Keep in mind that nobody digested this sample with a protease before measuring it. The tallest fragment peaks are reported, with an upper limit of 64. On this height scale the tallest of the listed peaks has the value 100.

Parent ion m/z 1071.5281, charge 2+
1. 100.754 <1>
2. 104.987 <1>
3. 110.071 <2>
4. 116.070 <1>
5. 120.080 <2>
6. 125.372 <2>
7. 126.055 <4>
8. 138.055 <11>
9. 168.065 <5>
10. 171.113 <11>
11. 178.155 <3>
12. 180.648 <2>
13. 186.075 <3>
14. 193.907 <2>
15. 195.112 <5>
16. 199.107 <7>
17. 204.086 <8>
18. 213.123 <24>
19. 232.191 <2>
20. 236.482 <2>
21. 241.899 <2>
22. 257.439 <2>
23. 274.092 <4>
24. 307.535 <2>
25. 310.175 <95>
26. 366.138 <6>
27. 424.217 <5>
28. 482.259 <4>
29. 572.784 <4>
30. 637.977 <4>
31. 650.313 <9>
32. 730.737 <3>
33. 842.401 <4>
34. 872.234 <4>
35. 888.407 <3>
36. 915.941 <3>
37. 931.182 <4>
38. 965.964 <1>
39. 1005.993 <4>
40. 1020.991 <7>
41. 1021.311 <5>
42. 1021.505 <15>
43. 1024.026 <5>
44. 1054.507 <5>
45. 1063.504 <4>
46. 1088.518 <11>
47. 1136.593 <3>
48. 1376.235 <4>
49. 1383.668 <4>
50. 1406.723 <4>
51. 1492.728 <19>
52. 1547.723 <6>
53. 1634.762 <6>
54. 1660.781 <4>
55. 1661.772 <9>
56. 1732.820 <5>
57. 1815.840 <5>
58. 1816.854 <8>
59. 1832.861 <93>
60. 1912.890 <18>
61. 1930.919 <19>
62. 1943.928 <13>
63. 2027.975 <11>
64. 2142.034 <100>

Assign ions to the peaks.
[(116.070, "y1"), (213.123, "y2"), (310.175, "y3"), (424.217, "y4"), (650.313, "y6"), (1054.507, "y9"), (1383.668, "y12"), (1660.781, "y14"), (1943.928, "y17"), (1020.991, "y18++"), (199.107, "b2"), (482.259, "b5"), (888.407, "b8"), (1088.518, "b10"), (1492.728, "b13"), (1832.861, "b16"), (195.112, "y2-H2O"), (1815.840, "b16-NH3"), (1912.890, "b17-NH3"), (171.113, "a2"), (2142.034, "precursor"), (120.080, "F immonium"), (1661.772, "y14 isotope"), (1816.854, "b16-NH3 isotope")]

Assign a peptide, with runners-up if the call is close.
1. TPPSVNYESIKFEPENPPP - 99%

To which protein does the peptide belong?
Reticulon (RTN4, F1N405), residues 649 to 667.